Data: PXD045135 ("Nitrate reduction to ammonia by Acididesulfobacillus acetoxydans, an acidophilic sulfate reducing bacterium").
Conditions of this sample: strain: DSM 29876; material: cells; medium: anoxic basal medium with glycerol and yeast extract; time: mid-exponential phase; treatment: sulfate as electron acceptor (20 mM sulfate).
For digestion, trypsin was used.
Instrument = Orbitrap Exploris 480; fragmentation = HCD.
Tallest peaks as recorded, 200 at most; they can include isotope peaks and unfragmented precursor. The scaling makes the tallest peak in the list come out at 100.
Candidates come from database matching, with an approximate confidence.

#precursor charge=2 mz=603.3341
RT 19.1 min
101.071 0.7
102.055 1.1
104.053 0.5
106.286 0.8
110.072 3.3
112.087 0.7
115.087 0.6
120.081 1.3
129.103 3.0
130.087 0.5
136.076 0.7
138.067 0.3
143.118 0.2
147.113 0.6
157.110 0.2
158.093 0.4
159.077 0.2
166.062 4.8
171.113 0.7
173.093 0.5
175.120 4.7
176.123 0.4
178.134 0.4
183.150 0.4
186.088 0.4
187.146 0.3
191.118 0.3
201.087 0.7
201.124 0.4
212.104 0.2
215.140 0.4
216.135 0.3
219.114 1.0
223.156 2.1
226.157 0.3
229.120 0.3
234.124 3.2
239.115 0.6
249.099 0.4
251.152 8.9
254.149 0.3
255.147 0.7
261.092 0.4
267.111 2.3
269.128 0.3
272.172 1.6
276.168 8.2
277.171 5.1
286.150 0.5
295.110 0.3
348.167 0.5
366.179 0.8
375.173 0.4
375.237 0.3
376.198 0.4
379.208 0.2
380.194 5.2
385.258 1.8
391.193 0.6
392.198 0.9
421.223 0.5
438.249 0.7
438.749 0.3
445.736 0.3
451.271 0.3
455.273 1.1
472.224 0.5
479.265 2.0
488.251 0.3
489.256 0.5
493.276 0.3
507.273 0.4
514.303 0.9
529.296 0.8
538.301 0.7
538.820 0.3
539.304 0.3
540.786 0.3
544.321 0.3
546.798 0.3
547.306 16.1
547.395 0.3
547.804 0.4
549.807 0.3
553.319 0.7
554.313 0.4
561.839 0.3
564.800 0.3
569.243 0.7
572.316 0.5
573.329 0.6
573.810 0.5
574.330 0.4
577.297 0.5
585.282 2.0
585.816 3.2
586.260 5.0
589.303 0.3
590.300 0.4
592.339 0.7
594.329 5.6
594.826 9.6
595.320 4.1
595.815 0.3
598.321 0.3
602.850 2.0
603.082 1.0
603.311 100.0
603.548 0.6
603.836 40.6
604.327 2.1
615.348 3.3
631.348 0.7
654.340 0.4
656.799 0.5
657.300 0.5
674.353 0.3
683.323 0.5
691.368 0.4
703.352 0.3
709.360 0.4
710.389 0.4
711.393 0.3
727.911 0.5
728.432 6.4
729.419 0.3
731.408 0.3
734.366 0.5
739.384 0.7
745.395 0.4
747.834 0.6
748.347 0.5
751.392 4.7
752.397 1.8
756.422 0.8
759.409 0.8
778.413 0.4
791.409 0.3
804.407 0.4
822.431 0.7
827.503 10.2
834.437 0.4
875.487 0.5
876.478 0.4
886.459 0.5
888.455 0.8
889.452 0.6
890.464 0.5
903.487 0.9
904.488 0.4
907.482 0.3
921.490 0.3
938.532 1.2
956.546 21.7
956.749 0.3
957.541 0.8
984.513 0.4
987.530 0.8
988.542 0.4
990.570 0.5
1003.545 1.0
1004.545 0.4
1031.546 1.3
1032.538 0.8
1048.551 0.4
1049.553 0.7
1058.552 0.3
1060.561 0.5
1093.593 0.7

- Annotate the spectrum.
  a1	101.07
imm(R-NH3)	112.09
imm(F)	120.08
y1-H2O	157.11
a2	158.09
y1	175.12
y1 M+1	176.12
b2	186.09
y2-NH3	286.15
y6++	376.20
b4-NH3	438.25
y7-NH3++	445.74
b4	455.27
b9-H2O++	507.27
precursor-H2O++	594.33
precursor-NH3++	594.83
y5	654.34
y6-NH3	734.37
b7-NH3	739.38
y6	751.39
y6 M+1	752.40
b7	756.42
a8	875.49
b8-NH3	886.46
b8	903.49
b8 M+1	904.49
y7	907.48
y8-NH3	1003.55
y8-NH3 M+1	1004.55
b9	1031.55
y9-NH3	1060.56

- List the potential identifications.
  * QGLRPGFFQR - 99%
Likely interfering peptide: IHEVLTEIPR, charge 2, m/z 603.85; its peaks: b2 251.15, y2 272.17, b3 380.19, y3 385.26, b4 479.27, y4 514.30, y5 615.35, y6 728.43, y7 827.50, y8 956.55